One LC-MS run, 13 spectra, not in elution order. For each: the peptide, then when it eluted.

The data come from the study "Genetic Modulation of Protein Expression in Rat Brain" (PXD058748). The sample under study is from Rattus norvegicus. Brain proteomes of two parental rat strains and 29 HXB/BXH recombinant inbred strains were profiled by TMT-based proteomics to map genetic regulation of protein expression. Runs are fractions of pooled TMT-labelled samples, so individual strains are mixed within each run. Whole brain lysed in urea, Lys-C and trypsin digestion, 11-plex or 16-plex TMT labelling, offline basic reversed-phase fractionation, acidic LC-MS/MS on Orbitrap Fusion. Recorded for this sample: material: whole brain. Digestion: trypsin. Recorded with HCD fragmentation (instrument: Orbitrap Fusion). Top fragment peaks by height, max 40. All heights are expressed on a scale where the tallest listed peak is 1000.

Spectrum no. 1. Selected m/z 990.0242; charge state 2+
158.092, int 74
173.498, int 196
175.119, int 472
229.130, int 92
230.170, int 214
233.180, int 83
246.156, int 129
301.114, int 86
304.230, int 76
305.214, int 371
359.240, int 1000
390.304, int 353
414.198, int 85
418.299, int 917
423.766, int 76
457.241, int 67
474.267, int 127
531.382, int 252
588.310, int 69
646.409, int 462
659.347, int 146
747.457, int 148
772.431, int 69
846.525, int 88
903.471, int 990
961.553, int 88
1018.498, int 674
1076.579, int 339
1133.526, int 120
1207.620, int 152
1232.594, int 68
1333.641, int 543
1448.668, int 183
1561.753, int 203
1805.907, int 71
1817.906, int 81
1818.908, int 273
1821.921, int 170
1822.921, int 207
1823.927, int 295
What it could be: {"[TMTpro]-LLDTVDDMLANDIAR": 0.99}
Ions assigned: 359.24 is y3 | 903.47 is y8 | 418.30 is b1 | 1018.50 is y9 | 1333.64 is y12 | 175.12 is y1 | 646.41 is b3 | 305.21 is tag ion | 390.30 is a1 | 1076.58 is b7 | 531.38 is b2 | 1561.75 is y14 | 1448.67 is y13 | 1207.62 is b8 | 747.46 is b4 | 659.35 is y6 | 246.16 is y2 | 474.27 is y4 | 1133.53 is y10 | 229.13 is y2-NH3 | 961.55 is b6 | 846.53 is b5 | 301.11 is internal AND | 414.20 is internal LAND | 158.09 is y1-NH3 | 588.31 is y5 | 772.43 is y7 | 1232.59 is y11 | 457.24 is y4-NH3
RT: 98.5 min

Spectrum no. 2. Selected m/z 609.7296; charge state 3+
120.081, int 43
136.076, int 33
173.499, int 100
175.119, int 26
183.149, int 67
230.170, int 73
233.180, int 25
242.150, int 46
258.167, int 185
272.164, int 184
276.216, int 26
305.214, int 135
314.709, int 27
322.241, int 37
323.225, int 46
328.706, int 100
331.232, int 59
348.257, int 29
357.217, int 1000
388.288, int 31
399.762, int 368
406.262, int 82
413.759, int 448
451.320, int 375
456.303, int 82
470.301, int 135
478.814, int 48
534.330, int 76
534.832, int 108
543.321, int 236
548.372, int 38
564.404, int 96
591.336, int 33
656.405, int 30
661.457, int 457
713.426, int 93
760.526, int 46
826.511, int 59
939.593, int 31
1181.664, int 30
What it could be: {"[TMTpro]-THLGLIQVPLK[TMTpro]": 0.99}
Ions assigned: 357.22 is b4^2+ | 661.46 is y3 | 413.76 is b5^2+ | 451.32 is y1 | 543.32 is b2 | 272.16 is b2^2+ | 470.30 is b6^2+ | 305.21 is tag ion | 328.71 is b3^2+ | 564.40 is y2 | 713.43 is b4 | 406.26 is b1 | 534.33 is b7^2+ | 331.23 is y3^2+ | 826.51 is b5 | 760.53 is y4 | 242.15 is internal IQ | 939.59 is b6 | 656.41 is b3
RT: 82.3 min

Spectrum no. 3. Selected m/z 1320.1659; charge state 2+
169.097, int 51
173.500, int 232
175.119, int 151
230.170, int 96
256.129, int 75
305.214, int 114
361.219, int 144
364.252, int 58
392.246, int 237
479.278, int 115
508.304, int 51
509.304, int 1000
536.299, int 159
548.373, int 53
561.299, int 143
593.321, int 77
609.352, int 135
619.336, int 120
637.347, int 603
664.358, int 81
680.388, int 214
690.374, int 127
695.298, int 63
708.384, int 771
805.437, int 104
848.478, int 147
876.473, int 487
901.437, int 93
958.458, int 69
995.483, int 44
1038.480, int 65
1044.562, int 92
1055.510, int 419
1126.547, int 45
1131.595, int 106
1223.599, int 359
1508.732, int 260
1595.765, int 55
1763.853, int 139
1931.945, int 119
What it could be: {"[TMTpro]-SSGTAPAPASPSTPAPGPGGEAESVR": 0.99}
Ions assigned: 708.38 is b5 | 637.35 is b4 | 876.47 is b7 | 1055.51 is y11 | 1223.60 is y13 | 1508.73 is y16 | 392.25 is b1 | 680.39 is a5 | 536.30 is b3 | 175.12 is y1 | 848.48 is a7 | 361.22 is y3 | 561.30 is y5 | 1763.85 is y19 | 609.35 is a4 | 690.37 is b5-H2O | 619.34 is b4-H2O | 1931.95 is y21 | 479.28 is b2 | 305.21 is tag ion | 1131.60 is b10 | 805.44 is b6 | 901.44 is y9 | 1044.56 is b9 | 256.13 is internal PAS | 958.46 is y10 | 1038.48 is y11-NH3 | 364.25 is a1 | 1595.77 is y17 | 508.30 is a3 | 169.10 is internal AP | 1126.55 is y12
RT: 28.6 min

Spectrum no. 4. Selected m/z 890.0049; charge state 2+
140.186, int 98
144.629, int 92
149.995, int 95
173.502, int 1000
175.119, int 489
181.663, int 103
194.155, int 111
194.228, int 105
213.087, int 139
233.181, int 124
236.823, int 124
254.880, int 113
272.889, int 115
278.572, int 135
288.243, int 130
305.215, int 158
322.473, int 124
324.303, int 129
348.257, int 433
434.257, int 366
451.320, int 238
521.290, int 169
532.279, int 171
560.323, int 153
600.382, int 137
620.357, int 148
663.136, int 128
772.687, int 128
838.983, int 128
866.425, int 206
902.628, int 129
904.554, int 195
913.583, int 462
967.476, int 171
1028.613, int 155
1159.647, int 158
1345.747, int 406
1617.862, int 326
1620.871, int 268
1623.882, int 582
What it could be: {"[TMTpro]-ESVMDTLVQILAR": 0.99}
Ions assigned: 175.12 is y1 | 913.58 is y8 | 1345.75 is y12 | 434.26 is b1 | 866.43 is b5 | 967.48 is b6 | 521.29 is b2 | 305.22 is tag ion | 1159.65 is y10 | 1028.61 is y9 | 620.36 is b3 | 600.38 is y5
RT: 101.6 min

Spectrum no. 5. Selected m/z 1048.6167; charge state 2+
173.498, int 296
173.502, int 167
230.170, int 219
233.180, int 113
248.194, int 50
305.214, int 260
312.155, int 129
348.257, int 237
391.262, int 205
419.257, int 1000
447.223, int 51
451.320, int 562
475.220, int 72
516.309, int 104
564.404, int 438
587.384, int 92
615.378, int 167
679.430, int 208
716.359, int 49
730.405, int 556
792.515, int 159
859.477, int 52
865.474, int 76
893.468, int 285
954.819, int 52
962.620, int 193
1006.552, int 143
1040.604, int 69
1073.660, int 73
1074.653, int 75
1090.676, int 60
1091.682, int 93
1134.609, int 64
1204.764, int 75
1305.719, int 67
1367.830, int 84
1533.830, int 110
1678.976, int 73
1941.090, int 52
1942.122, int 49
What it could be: {"[TMTpro]-NPVDYIQGLLDLK[TMTpro]": 0.99}
Ions assigned: 419.26 is b1 | 451.32 is y1 | 730.41 is b4 | 564.40 is y2 | 893.47 is b5 | 305.21 is tag ion | 679.43 is y3 | 391.26 is a1 | 962.62 is y6 | 615.38 is b3 | 792.52 is y4 | 1006.55 is b6 | 312.16 is internal PVD | 516.31 is b2 | 587.38 is a3 | 865.47 is a5 | 1073.66 is y7-NH3 | 475.22 is internal PVDY | 1134.61 is b7 | 1090.68 is y7 | 716.36 is internal PVDYIQ
RT: 100.7 min

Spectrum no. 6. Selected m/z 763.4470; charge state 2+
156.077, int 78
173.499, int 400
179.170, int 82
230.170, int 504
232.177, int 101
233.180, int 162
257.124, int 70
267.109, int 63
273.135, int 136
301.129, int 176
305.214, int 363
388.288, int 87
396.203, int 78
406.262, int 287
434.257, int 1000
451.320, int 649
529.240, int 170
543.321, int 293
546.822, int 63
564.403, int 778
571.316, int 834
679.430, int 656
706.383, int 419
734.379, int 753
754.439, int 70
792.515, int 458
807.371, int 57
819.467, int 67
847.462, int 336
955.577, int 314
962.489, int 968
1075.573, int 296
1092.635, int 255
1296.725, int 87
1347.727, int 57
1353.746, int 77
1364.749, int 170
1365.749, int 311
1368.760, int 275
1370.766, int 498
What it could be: {"[TMTpro]-EHYIDLK[TMTpro]": 0.99}
Ions assigned: 434.26 is b1 | 962.49 is b5 | 571.32 is b2 | 564.40 is y2 | 734.38 is b3 | 679.43 is y3 | 451.32 is y1 | 792.52 is y4 | 706.38 is a3 | 305.21 is tag ion | 847.46 is b4 | 955.58 is y5 | 1075.57 is b6 | 543.32 is a2 | 406.26 is a1 | 1092.64 is y6 | 301.13 is internal HY | 529.24 is internal HYID | 273.14 is internal HY-CO | 754.44 is precursor-H2O^2+ | 819.47 is a4 | 546.82 is y6^2+
RT: 43.0 min

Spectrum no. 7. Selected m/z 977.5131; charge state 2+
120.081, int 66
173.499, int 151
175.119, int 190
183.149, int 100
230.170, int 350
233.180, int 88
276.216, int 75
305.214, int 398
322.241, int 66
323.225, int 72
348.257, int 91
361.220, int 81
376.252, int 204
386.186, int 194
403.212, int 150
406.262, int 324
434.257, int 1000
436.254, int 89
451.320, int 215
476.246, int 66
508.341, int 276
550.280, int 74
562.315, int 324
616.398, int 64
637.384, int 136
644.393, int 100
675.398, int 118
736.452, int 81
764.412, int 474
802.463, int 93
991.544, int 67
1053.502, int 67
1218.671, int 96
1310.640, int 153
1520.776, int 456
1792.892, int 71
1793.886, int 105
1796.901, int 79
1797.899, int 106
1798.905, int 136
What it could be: {"[TMTpro]-EPISAVSSDITFPMR": 0.99}
Ions assigned: 434.26 is b1 | 764.41 is y6 | 1520.78 is y14 | 305.21 is tag ion | 406.26 is a1 | 386.19 is y3-NH3 | 175.12 is y1 | 1310.64 is y12 | 403.21 is y3 | 644.39 is b3 | 802.46 is b5 | 550.28 is y4 | 1053.50 is y9 | 120.08 is imm F | 616.40 is a3
Probably mixed in: [TMTpro]-AADISLDNLVEGK[TMTpro] [z=2] - 451.32 is y1 | 508.34 is y2 | 562.32 is b3 | 637.38 is y3 | 675.40 is b4 | 736.45 is y4
RT: 88.4 min

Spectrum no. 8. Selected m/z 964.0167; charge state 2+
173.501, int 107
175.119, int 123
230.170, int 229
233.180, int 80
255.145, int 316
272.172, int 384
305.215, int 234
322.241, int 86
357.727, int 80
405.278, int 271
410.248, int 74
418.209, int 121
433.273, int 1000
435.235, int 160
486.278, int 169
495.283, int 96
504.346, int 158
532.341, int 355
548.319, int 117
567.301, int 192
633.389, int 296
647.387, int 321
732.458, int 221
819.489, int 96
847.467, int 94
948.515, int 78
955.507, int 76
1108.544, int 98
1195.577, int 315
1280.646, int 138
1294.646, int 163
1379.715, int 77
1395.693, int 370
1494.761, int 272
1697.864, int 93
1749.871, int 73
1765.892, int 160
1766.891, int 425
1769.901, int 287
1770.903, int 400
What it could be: {"[TMTpro]-QVTVSC[Carbamidomethyl]TAEVLYPR": 0.99}
Ions assigned: 433.27 is b1 | 272.17 is y2 | 1395.69 is y12 | 532.34 is b2 | 647.39 is y5 | 255.15 is y2-NH3 | 1195.58 is y10 | 633.39 is b3 | 1494.76 is y13 | 405.28 is a1 | 305.22 is tag ion | 732.46 is b4 | 1294.65 is y11 | 435.24 is y3 | 504.35 is a2 | 1280.65 is b9 | 175.12 is y1 | 418.21 is y3-NH3 | 548.32 is y4 | 1108.54 is y9 | 819.49 is b5 | 847.47 is y7 | 948.52 is y8 | 1379.72 is b10 | 955.51 is precursor-NH3^2+
RT: 61.8 min

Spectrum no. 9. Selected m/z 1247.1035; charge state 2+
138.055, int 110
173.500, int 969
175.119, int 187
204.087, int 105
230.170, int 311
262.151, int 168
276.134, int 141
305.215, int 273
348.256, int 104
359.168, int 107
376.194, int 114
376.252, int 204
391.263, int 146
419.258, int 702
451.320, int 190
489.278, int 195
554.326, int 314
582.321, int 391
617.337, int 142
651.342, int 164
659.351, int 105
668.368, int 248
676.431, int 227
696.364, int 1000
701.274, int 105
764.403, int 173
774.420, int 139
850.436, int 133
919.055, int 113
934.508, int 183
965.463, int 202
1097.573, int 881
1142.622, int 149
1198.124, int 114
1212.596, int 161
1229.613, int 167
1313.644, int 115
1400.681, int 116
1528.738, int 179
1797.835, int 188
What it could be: {"[TMTpro]-NYNPGDQSTDYGIFQINSR": 0.99}
Ions assigned: 696.36 is b3 | 1097.57 is y9 | 419.26 is b1 | 582.32 is b2 | 554.33 is a2 | 305.22 is tag ion | 668.37 is a3 | 965.46 is b6 | 489.28 is y4 | 1797.84 is y16 | 175.12 is y1 | 934.51 is y8 | 1528.74 is y13 | 764.40 is y6 | 262.15 is y2 | 1212.60 is y10 | 391.26 is a1 | 617.34 is y5 | 276.13 is internal FQ | 850.44 is b5 | 1400.68 is y12 | 1313.64 is y11 | 376.19 is y3 | 359.17 is y3-NH3
RT: 71.4 min

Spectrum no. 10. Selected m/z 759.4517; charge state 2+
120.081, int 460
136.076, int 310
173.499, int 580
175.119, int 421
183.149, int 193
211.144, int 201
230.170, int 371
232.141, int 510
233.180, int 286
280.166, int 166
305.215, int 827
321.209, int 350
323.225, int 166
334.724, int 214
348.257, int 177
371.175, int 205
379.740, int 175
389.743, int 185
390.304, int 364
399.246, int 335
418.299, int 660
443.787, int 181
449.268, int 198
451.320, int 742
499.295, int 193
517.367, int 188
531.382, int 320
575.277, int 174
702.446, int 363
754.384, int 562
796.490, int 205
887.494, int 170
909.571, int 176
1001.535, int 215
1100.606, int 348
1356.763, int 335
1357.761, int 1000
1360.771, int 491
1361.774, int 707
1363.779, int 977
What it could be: {"[TMTpro]-LVNALASLAEGR": 0.99}
Ions assigned: 305.22 is tag ion | 418.30 is b1 | 232.14 is y2 | 175.12 is y1 | 390.30 is a1 | 702.45 is b4 | 1100.61 is y11 | 1001.54 is y10 | 517.37 is b2 | 887.49 is y9
RT: 96.4 min

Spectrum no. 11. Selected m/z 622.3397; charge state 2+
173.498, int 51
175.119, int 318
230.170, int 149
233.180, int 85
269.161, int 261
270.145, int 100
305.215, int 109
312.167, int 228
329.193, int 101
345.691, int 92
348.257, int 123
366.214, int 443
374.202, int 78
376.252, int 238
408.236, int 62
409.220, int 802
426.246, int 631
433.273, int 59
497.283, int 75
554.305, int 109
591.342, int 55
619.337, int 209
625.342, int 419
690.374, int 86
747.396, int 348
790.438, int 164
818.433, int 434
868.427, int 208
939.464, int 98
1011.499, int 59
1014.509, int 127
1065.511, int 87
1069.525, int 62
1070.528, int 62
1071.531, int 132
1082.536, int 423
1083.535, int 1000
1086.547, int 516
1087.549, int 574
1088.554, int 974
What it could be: {"[TMTpro]-AGGEAGAPPGR": 0.99}
Ions assigned: 409.22 is y4-NH3 | 426.25 is y4 | 818.43 is b7 | 625.34 is y7 | 747.40 is b6 | 175.12 is y1 | 376.25 is b1 | 312.17 is y3-NH3 | 619.34 is b4 | 868.43 is y10 | 790.44 is a7 | 348.26 is a1 | 305.22 is tag ion | 554.31 is y6 | 329.19 is y3 | 690.37 is b5 | 497.28 is y5 | 408.24 is y4-H2O | 433.27 is b2 | 591.34 is a4
RT: 12.9 min

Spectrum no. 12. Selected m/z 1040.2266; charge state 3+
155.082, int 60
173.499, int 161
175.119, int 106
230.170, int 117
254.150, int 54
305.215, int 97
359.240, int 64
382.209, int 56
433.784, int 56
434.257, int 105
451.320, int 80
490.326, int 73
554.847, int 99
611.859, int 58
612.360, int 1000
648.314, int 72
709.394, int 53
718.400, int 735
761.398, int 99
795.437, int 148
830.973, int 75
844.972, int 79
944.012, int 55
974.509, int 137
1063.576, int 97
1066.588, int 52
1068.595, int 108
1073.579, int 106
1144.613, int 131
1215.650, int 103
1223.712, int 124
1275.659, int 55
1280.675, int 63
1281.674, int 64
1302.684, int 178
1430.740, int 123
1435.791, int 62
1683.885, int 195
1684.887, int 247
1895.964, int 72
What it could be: {"[TMTpro]-EK[TMTpro]LEDPDPGVQSAAVNVIC[Carbamidomethyl]ELAR": 0.99}
Ions assigned: 612.36 is b5^2+ | 718.40 is b7^2+ | 1684.89 is y16 isotope | 1683.89 is y16 | 1302.68 is y12 | 795.44 is b9^2+ | 974.51 is y8 | 1144.61 is y10 | 1223.71 is b5 | 1430.74 is y13 | 175.12 is y1 | 1073.58 is y9 | 434.26 is b1 | 1215.65 is y11 | 761.40 is y6 | 554.85 is b4^2+ | 305.22 is tag ion | 844.97 is b10^2+ | 490.33 is b3^2+ | 648.31 is y5 | 1895.96 is y18 | 359.24 is y3 | 1435.79 is b7 | 155.08 is internal PG | 433.78 is b2^2+ | 382.21 is internal PGVQ | 944.01 is b12-NH3^2+ | 254.15 is internal PGV | 709.39 is b7-H2O^2+
RT: 93.3 min

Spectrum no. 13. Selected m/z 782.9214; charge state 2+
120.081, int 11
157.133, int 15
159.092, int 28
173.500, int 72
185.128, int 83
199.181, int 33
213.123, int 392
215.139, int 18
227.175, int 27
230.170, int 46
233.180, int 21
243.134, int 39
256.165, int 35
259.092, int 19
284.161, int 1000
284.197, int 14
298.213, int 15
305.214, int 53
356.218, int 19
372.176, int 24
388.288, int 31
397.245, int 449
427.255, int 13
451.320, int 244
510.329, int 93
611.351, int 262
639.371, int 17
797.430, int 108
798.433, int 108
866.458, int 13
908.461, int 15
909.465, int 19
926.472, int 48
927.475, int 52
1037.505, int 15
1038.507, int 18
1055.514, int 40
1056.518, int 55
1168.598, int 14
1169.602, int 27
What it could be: {"[Acetyl]-AVALLEEWC[Carbamidomethyl]K[TMTpro]": 0.99}
Ions assigned: 284.16 is b3 | 397.25 is b4 | 213.12 is b2 | 611.35 is y2 | 451.32 is y1 | 798.43 is y3 isotope | 797.43 is y3 | 510.33 is b5 | 185.13 is a2 | 305.21 is tag ion | 927.48 is y4 isotope | 926.47 is y4 | 1055.51 is y5 | 243.13 is internal LE | 256.17 is a3 | 199.18 is internal LL-CO | 159.09 is imm W | 227.18 is internal LL | 372.18 is internal LEE | 259.09 is internal EE | 356.22 is internal LLE | 1038.51 is y5-H2O isotope | 215.14 is internal LE-CO | 639.37 is b6 | 908.46 is y4-H2O | 1037.51 is y5-H2O | 298.21 is internal ALL | 1168.60 is y6 | 284.20 is internal VAL | 427.26 is internal ALLE
RT: 98.5 min